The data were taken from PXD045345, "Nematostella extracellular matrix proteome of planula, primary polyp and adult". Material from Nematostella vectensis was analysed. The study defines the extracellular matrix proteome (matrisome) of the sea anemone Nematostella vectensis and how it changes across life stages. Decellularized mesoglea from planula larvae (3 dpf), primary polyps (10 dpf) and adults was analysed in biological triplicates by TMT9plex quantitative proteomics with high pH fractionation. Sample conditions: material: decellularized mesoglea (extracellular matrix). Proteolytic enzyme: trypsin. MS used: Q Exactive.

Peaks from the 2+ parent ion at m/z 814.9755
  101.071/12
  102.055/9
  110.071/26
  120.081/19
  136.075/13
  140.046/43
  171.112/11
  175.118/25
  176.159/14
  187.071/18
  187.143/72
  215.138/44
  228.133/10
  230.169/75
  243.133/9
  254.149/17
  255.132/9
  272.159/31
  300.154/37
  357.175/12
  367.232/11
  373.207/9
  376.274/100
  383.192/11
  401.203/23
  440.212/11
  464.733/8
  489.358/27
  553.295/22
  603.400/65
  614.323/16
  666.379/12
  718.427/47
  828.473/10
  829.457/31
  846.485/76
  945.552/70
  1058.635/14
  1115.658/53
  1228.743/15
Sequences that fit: {"TLGELGLVQDNIK(+229.16)": 0.99}
Mods: a TMT 6/10/11-plex tag on K13 | Elemental formula: C69[13C]4H126N17[15N]O23 | Bond coverage: 11 of 12 | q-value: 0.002
Fragment ions:
- 101.071: imm Q
- 102.055: imm E
- 171.112: int LG
- 187.071: int GE
- 187.143: a2
- 215.138: b2
- 228.133: int VQ
- 230.169: tag ion
- 243.133: int EL
- 254.149: b3-H2O
- 272.159: b3
- 300.154: int LGE
- 357.175: int GELG
- 373.207: a4
- 376.274: y1
- 383.192: b4-H2O
- 401.203: b4
- 489.358: y2
- 553.295: b6-H2O
- 603.400: y3
- 666.379: b7-H2O
- 718.427: y4
- 828.473: y5-H2O
- 829.457: y5-NH3
- 846.485: y5
- 945.552: y6
- 1058.635: y7
- 1115.658: y8
- 1228.743: y9